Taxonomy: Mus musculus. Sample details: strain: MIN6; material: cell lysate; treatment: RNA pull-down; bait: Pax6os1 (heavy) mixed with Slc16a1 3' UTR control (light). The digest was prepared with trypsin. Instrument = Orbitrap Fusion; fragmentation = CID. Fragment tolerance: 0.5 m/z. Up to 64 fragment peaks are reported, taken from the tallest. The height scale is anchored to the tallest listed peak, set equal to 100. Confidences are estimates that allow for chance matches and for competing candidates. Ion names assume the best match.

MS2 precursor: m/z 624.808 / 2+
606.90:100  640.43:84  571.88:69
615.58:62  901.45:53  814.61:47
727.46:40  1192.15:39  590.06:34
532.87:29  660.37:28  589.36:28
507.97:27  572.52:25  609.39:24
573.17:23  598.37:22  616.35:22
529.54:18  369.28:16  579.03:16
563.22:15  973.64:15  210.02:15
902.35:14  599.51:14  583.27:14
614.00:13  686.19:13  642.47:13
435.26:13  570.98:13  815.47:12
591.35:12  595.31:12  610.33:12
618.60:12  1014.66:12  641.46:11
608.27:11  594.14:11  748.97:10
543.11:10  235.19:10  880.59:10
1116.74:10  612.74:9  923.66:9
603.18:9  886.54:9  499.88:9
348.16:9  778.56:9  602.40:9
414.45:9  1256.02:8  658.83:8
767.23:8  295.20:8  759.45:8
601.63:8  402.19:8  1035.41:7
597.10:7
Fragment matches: y6 at 640.43, precursor-H2O++ at 615.58, y9 at 901.45, y8 at 814.61, y7 at 727.46, y10++ at 507.97, b6 at 609.39, y3 at 369.28, y9 13C at 902.35, b4 at 435.26, y8 13C at 815.47, b6-H2O at 591.35, b6 13C at 610.33, y10 at 1014.66, y6 13C at 641.46, b2 at 235.19, b9 at 880.59, b3 at 348.16
Sequences that fit:
- SFISSSPSSPSR[Label:13C(6)15N(4)], probability 0.99
Mods: a heavy SILAC label on R12
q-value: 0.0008
Source protein: Sorbin and SH3 domain-containing protein 2 (Sorbs2, Q3UTJ2)
Location: 374-385
Protein's organism: Mus musculus
Neutral mass: 1247.601 Da